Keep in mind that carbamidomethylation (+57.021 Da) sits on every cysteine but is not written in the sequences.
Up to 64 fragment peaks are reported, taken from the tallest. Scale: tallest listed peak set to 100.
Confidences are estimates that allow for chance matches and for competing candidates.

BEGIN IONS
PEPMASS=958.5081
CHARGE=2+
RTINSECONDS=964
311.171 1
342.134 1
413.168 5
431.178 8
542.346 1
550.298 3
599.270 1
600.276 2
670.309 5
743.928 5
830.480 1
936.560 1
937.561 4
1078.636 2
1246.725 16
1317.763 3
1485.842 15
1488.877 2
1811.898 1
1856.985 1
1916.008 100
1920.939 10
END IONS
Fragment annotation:
- 1246.725: y13
- 1485.842: y16
- 431.178: b4
- 670.309: b7
- 413.168: b4-H2O
- 1317.763: y14
- 1078.636: y11
- 342.134: b3-H2O
- 599.270: b6
- 936.560: y9
- 311.171: APAA internal
Ranked matches:
- [+42.0106]-SETAPAAPAAAPPAEKAPVK [very likely, 90%]
Modified residues: acetylation on the N-terminus; Elemental formula: C85H138N22O28; Calculated mass: 1915.0051 Da; Error: -1.8 ppm; Matched intensity: 31%; Bonds covered: 5 of 19; Protein: Histone H1.2 (H1-2, P16403); Location: 2-21; Precursor neutral mass: 1915.002 Da

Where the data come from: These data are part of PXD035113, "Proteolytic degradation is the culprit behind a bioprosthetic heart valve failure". The biological material was derived from Homo sapiens. Digestion: trypsin. Analysis was carried out on maXis.